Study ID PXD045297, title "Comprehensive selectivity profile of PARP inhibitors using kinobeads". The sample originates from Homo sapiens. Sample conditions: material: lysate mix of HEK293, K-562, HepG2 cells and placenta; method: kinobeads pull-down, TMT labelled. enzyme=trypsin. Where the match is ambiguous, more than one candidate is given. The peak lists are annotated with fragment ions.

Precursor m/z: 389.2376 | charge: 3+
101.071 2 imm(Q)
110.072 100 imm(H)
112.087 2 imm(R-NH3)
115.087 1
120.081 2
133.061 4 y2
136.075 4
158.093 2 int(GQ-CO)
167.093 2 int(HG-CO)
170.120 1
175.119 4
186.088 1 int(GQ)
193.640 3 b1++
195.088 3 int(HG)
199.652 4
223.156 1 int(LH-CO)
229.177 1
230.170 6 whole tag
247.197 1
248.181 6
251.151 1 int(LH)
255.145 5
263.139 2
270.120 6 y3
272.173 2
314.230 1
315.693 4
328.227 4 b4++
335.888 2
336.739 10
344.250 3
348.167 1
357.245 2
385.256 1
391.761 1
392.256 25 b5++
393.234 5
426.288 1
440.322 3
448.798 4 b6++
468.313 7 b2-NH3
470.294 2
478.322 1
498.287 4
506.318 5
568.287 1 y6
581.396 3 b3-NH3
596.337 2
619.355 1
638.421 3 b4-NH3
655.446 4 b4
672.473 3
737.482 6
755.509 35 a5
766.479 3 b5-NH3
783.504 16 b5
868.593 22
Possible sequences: {"[+229.1629]-RVLGQLHGG": 0.98}
PTMs: a TMT 6/10/11-plex tag on the N-terminus; Formula: C48[13C]4H89N16[15N]O13; Backbone bonds with an ion: 6 of 8; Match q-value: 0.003; Neutral mass: 1164.691 Da; Order not shown by the fragments: V2-L3